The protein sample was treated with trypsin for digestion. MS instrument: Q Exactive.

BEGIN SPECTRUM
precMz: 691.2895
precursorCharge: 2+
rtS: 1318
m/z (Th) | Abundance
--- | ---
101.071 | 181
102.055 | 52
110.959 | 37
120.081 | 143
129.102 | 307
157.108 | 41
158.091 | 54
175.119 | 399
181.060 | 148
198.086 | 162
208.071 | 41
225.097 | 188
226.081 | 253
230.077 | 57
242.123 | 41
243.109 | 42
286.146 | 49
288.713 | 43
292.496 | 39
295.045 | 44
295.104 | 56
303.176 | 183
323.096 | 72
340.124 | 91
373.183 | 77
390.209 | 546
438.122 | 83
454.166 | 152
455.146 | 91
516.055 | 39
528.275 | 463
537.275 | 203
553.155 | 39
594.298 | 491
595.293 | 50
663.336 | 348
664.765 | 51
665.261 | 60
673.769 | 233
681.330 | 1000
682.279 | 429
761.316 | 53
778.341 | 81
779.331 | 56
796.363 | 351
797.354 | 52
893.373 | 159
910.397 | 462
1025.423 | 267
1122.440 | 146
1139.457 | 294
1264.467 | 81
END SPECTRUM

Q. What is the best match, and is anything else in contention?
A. QNNDNDSGFSQR
Confidence in the match: 0.99

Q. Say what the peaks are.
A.
101.071,a1
120.081,immonium F
157.108,y1-H2O
158.091,y1-NH3
175.119,y1
225.097,b2-H2O
226.081,b2-NH3
230.077,ND internal
243.109,b2
286.146,y2-NH3
303.176,y2
340.124,b3-NH3
373.183,y3-NH3
390.209,y3
454.166,b4-H2O
455.146,b4-NH3
537.275,y4
594.298,y5
681.330,y6
682.279,prec-H2O++
778.341,y7-H2O
779.331,y7-NH3
796.363,y7
893.373,y8-NH3
910.397,y8
1025.423,y9
1122.440,y10-NH3
1139.457,y10

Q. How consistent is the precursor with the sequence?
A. With a calculated m/z of 691.2900, the error comes to -0.7 ppm.

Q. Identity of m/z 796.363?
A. Identity of m/z 796.363: y7 - the last 7 residues (DSGFSQR), charge 1+.

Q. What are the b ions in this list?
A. b2.